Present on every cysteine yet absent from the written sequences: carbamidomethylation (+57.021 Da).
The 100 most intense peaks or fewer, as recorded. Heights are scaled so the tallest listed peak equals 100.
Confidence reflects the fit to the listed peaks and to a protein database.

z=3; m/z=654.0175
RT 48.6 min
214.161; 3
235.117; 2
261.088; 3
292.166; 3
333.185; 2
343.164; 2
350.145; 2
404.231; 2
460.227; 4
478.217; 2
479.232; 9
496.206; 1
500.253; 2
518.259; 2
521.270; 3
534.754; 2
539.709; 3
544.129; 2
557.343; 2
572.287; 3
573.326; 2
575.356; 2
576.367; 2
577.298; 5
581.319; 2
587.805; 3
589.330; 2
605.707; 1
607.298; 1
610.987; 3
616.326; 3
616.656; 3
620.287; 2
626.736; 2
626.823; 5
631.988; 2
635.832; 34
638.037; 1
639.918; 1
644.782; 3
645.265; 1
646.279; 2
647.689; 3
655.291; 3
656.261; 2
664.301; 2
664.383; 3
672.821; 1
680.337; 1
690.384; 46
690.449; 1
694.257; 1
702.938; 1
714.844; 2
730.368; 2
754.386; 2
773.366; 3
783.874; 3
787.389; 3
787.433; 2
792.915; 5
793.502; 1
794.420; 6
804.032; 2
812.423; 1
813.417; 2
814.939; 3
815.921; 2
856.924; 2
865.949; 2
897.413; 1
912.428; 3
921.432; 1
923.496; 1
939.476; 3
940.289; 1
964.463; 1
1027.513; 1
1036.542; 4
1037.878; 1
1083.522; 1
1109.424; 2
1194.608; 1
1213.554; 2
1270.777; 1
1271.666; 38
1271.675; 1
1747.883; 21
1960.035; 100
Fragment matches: 404.23 -> y3, 664.38 -> y5, 1036.54 -> y8, 635.83 -> y10^2, 792.92 -> y13^2, 1747.88 -> y14, 616.33 -> y15^3, 575.36 -> b5, 690.38 -> b6, 787.43 -> b7, 626.82 -> y10-H2O^2, 557.34 -> b5-H2O, 1960.04 -> prec, 350.15 -> int(DPH), 616.66 -> y15^3 M+1
First choice: IVYKADPHDEKFIAWK 99%
Mods: none
Elemental formula: C94H138N22O24
Share of listed intensity explained: 55%
Protein: GTP pyrophosphokinase (SAMN05444388_10639, A0A1M5PTW2)
Position in protein: 279-294
Species: Flavobacterium johnsoniae
Order not shown by the fragments: K4-A5, D9-K11, F12-I13, A14-K16

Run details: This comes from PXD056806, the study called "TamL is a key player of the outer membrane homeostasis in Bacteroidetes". Sample: Flavobacterium johnsoniae. Experimental condition: medium: CYE medium. Proteolysis was carried out with trypsin. These spectra were measured on timsTOF Pro.